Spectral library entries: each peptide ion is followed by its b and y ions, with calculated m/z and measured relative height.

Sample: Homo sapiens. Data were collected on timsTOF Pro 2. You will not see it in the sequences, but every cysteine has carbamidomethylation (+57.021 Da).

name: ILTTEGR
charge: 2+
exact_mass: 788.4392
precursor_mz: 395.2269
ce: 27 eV
peaks:
  - [227.175, 30, "b2"]
  - [232.140, 20, "y2"]
  - [462.231, 21, "y4"]
  - [563.278, 100, "y5"]
  - [676.362, 43, "y6"]

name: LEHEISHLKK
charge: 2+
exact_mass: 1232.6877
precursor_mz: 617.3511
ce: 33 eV
peaks:
  - [509.235, 39, "b4"]
  - [525.351, 100, "y4"]
  - [709.352, 21, "b6"]
  - [725.467, 37, "y6"]
  - [846.410, 32, "b7"]
  - [854.509, 31, "y7"]
  - [959.495, 32, "b8"]
  - [991.568, 20, "y8"]
  - [1087.589, 29, "b9"]

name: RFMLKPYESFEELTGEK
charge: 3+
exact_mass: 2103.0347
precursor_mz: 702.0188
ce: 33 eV
peaks:
  - [434.225, 71, "y4"]
  - [547.309, 60, "y5"]
  - [548.301, 83, "b4"]
  - [576.797, 35, "b9++"]
  - [676.396, 10, "b5"]
  - [714.830, 100, "y12++"]
  - [714.853, 85, "b11++"]
  - [779.374, 54, "b12++"]
  - [805.394, 84, "y7"]
  - [1039.494, 59, "y9"]
  - [1152.587, 32, "b9"]
  - [1168.537, 84, "y10"]
  - [1428.653, 43, "y12"]

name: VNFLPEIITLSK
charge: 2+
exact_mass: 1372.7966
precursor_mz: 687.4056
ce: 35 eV
peaks:
  - [214.119, 17, "b2"]
  - [347.229, 19, "y3"]
  - [361.187, 72, "b3"]
  - [448.277, 19, "y4"]
  - [474.271, 35, "b4"]
  - [561.361, 23, "y5"]
  - [674.445, 17, "y6"]
  - [700.366, 21, "b6"]
  - [803.487, 15, "y7"]
  - [813.451, 10, "b7"]
  - [900.540, 100, "y8"]
  - [926.535, 19, "b8"]
  - [1013.624, 16, "y9"]
  - [1160.693, 13, "y10"]
  - [1274.735, 11, "y11"]

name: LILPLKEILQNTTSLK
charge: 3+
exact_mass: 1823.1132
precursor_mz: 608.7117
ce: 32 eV
peaks:
  - [347.229, 49, "y3"]
  - [437.312, 37, "b4"]
  - [452.759, 100, "y8++"]
  - [637.869, 94, "y11++"]
  - [663.367, 47, "y6"]
  - [742.938, 64, "y13++"]
  - [791.426, 87, "y7"]
  - [799.480, 68, "y14++"]
  - [807.534, 58, "b7"]
  - [856.022, 62, "y15++"]
  - [904.510, 45, "y8"]
  - [920.618, 64, "b8"]
  - [1017.594, 87, "y9"]
  - [1146.636, 28, "y10"]
  - [1274.731, 85, "y11"]

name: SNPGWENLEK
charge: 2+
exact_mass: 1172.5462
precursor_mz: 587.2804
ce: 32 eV
peaks:
  - [503.282, 87, "y4"]
  - [632.325, 56, "y5"]
  - [818.404, 42, "y6"]
  - [875.426, 93, "y7"]
  - [972.479, 69, "y8"]
  - [1027.448, 100, "b9"]

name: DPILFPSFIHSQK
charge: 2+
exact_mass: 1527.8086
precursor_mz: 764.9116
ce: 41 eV
peaks:
  - [326.171, 100, "b3"]
  - [362.203, 21, "y3"]
  - [439.255, 72, "b4"]
  - [499.262, 76, "y4"]
  - [586.324, 42, "b5"]
  - [612.346, 23, "y5"]
  - [759.415, 63, "y6"]
  - [846.447, 45, "y7"]
  - [943.500, 53, "y8"]
  - [1090.568, 69, "y9"]
  - [1167.620, 61, "b10"]
  - [1203.652, 35, "y10"]
  - [1316.736, 29, "y11"]

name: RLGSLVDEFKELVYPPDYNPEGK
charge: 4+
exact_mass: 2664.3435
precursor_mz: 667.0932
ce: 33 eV
peaks:
  - [371.216, 25, "b7++"]
  - [430.230, 52, "y4"]
  - [508.738, 79, "y9++"]
  - [590.269, 39, "y10++"]
  - [626.398, 31, "b6"]
  - [637.841, 64, "b11++"]
  - [694.383, 100, "b12++"]
  - [696.346, 31, "y12++"]
  - [741.425, 41, "b7"]
  - [743.917, 46, "b13++"]
  - [822.363, 50, "y7"]
  - [870.468, 22, "b8"]
  - [919.416, 80, "y8"]
  - [1016.468, 30, "y9"]
  - [1017.536, 31, "b9"]
  - [1145.631, 25, "b10"]
  - [1274.674, 48, "b11"]

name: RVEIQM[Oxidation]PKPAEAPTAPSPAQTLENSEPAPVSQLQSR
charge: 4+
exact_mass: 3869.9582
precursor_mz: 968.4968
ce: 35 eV
peaks:
  - [390.210, 22, "y3"]
  - [457.756, 49, "y8++"]
  - [503.294, 44, "y4"]
  - [541.801, 100, "y10++"]
  - [606.323, 61, "y11++"]
  - [631.352, 35, "y5"]
  - [648.342, 48, "b11++"]
  - [683.861, 55, "b12++"]
  - [706.860, 45, "y13++"]
  - [718.384, 37, "y6"]
  - [782.911, 31, "b14++"]
  - [817.453, 28, "y7"]
  - [818.430, 36, "b15++"]
  - [910.472, 32, "b17++"]
  - [914.505, 15, "y8"]
  - [994.517, 47, "b19++"]
  - [1026.521, 24, "y19++"]
  - [1058.546, 23, "b20++"]
  - [1082.595, 39, "y10"]
  - [1109.070, 35, "b21++"]
  - [1118.564, 39, "y21++"]
  - [1165.612, 21, "b22++"]
  - [1166.635, 45, "b10"]
  - [1204.606, 31, "y23++"]
  - [1211.638, 35, "y11"]
  - [1298.670, 9, "y12"]
  - [1330.671, 17, "b25++"]
  - [1395.192, 35, "b26++"]
  - [1412.713, 28, "y13"]

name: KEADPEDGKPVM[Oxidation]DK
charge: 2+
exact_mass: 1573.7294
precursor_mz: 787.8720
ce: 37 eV
peaks:
  - [444.209, 93, "b4"]
  - [605.296, 42, "y5"]
  - [670.304, 54, "b6"]
  - [790.413, 78, "y7"]
  - [842.353, 100, "b8"]
  - [1131.535, 83, "y10"]
  - [1313.604, 49, "b12"]
  - [1317.599, 46, "y12"]

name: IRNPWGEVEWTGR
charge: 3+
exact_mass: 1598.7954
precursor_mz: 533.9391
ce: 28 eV
peaks:
  - [270.192, 52, "b2"]
  - [333.188, 65, "y3"]
  - [362.698, 64, "b6++"]
  - [384.235, 78, "b3"]
  - [427.219, 67, "b7++"]
  - [476.754, 78, "b8++"]
  - [481.288, 54, "b4"]
  - [519.267, 100, "y4"]
  - [634.315, 59, "b10++"]
  - [648.310, 55, "y5"]
  - [665.812, 43, "y11++"]
  - [667.367, 26, "b5"]
  - [724.389, 32, "b6"]
  - [747.378, 40, "y6"]
  - [853.432, 83, "b7"]
  - [933.442, 55, "y8"]
  - [952.500, 57, "b8"]
  - [1081.542, 39, "b9"]

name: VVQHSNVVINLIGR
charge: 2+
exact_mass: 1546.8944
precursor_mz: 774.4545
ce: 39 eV
peaks:
  - [345.224, 60, "y3"]
  - [464.262, 84, "b4"]
  - [551.294, 78, "b5"]
  - [665.337, 75, "b6"]
  - [685.436, 48, "y6"]
  - [764.405, 100, "b7"]
  - [784.504, 42, "y7"]
  - [863.473, 71, "b8"]
  - [997.615, 62, "y9"]
  - [1084.647, 16, "y10"]
  - [1221.706, 49, "y11"]
  - [1316.769, 6, "b12"]
  - [1448.833, 57, "y13"]